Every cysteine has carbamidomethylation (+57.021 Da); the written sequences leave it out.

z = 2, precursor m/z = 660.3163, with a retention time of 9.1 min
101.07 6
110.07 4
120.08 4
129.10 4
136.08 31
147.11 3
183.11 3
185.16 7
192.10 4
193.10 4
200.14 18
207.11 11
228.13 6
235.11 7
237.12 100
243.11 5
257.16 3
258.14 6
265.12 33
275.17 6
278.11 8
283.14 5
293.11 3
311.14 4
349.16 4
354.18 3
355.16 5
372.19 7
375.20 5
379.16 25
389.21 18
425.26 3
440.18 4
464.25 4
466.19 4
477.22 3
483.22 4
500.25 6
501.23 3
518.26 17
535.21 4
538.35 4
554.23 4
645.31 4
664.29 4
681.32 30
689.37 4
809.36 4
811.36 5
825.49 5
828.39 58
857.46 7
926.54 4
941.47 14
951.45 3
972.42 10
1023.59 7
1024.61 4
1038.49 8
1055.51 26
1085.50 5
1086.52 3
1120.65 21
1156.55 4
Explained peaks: 147.11 is y1, 275.17 is y2, 389.21 is y3, 518.26 is y4, 681.32 is y5, 828.39 is y6, 941.47 is y7, 1055.51 is y8, 265.12 is b2, 379.16 is b3, 129.10 is y1-H2O, 257.16 is y2-H2O, 258.14 is y2-NH3, 372.19 is y3-NH3, 500.25 is y4-H2O, 501.23 is y4-NH3, 664.29 is y5-NH3, 811.36 is y6-NH3, 1038.49 is y8-NH3, 237.12 is a2, 200.14 is int. NI-CO, 228.13 is int. NI, 243.11 is int. NQ, 278.11 is int. YN, 283.14 is int. FY-CO, 293.11 is int. YE, 311.14 is int. FY, 375.20 is int. NIF, 440.18 is int. FYE, 535.21 is int. YENQ, 554.23 is int. FYEN, 101.07 is imm Q, 120.08 is imm F, 136.08 is imm Y
Best candidate: TYNIFYENQK
Reliability: 99%
Also possible: none
Mods: none | Monoisotopic mass: 1318.6194 Da | Mass error: -1.0 ppm | Explained intensity: 76% | Backbone bonds with an ion: 8 of 9 | Neutral mass: 1318.618 Da | Residues the ladder does not order: T1-Y2

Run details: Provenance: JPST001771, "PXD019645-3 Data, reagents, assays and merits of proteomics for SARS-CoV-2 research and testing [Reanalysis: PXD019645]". Sample conditions: material: cells. Protease used: trypsin. Source instrument: Orbitrap Fusion Lumos.